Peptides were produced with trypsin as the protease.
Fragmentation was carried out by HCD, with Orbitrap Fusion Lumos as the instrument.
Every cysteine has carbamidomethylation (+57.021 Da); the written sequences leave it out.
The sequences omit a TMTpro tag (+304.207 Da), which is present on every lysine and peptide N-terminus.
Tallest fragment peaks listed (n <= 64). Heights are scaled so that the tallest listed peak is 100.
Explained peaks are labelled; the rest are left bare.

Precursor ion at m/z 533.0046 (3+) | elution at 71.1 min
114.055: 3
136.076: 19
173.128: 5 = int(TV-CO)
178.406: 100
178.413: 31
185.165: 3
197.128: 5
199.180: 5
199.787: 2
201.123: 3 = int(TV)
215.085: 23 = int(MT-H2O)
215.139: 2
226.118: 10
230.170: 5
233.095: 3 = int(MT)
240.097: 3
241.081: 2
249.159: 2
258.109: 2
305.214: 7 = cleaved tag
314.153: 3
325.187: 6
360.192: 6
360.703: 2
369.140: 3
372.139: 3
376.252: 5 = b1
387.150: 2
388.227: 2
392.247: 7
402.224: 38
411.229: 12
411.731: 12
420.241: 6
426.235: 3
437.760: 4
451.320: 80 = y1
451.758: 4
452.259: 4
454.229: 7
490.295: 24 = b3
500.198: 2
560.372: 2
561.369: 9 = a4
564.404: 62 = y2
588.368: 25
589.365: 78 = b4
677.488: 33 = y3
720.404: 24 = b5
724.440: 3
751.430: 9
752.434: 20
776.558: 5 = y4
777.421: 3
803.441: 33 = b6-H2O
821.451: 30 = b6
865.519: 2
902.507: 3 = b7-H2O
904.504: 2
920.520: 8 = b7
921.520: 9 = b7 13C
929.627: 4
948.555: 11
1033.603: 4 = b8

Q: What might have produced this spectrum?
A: AGGVMTVLIK
Match probability: 99%

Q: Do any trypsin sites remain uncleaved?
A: Count: 0.